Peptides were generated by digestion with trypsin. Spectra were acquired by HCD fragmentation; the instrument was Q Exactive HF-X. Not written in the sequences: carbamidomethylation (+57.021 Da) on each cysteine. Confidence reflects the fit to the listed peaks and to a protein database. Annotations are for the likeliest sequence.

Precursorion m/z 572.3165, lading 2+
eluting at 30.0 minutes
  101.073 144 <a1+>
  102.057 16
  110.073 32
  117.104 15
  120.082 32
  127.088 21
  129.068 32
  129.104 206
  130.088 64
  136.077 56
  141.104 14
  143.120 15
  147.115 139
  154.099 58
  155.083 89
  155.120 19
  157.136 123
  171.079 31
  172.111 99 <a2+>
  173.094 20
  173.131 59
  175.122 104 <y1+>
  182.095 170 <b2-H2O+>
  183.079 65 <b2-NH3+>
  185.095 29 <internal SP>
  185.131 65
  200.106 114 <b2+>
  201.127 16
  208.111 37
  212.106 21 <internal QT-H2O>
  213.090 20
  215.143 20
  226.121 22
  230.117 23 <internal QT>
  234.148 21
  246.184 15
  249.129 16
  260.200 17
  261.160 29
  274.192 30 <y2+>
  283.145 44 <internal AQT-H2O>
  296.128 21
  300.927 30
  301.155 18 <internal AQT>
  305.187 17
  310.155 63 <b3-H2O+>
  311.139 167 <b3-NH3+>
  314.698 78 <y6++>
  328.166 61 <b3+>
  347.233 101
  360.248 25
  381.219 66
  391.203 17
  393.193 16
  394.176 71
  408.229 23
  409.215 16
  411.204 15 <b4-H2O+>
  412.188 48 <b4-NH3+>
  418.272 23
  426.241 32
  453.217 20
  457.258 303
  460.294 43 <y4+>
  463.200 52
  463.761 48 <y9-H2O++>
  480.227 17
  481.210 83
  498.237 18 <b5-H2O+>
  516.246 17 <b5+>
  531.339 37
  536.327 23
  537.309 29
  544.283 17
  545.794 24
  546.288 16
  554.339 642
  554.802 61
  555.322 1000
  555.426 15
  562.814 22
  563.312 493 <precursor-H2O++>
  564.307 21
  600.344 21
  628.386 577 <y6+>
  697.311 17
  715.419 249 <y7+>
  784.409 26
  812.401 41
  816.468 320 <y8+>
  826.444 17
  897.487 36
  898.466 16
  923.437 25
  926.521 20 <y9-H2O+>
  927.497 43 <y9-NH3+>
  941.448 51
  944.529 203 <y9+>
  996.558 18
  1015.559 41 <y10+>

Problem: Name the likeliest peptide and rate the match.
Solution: QAQTSPASVVR [very strong]

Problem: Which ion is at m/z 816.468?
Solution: m/z 816.468 corresponds to y8+, i.e. the last 8 residues (TSPASVVR), charge 1+.

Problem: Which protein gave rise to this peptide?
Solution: MurR/RpiR family transcriptional regulator (CNY62_06670, A0A1D2LF25, Brochothrix thermosphacta), residues 45 to 55; number of other genes with the same peptide: 1.

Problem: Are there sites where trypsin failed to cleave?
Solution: Zero missed sites.

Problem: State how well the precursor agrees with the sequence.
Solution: Since the calculated m/z is 572.3095, the error works out to +12.3 ppm.